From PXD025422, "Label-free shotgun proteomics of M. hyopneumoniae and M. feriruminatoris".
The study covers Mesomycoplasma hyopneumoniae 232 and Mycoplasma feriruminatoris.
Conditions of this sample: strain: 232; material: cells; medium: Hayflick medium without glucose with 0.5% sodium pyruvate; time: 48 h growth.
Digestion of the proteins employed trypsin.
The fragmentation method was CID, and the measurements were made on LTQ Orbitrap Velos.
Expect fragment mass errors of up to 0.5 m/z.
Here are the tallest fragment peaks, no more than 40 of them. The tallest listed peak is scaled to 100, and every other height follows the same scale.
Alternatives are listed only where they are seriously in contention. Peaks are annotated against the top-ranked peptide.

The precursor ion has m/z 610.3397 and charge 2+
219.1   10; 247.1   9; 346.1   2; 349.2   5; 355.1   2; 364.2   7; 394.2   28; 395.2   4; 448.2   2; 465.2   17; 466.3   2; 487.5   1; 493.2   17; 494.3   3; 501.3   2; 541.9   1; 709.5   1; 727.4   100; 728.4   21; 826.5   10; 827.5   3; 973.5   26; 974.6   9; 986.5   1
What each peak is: 219.1 is a2 | 247.1 is b2 | 364.2 is y7^2 | 394.2 is b3 | 395.2 is b3 M+1 | 465.2 is a4 | 493.2 is b4 | 494.3 is b4 M+1 | 501.3 is y5 | 727.4 is y7 | 728.4 is y7 M+1 | 826.5 is y8 | 827.5 is y8 M+1 | 973.5 is y9 | 974.6 is y9 M+1 | 986.5 is b9
Call: FVFVPEGPISK, probability 99%
Calculated mass: 1218.6649 Da | Precursor error: -0.0 ppm | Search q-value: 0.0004 | Protein: DUF1410 domain-containing protein (mhp447, Q600K8)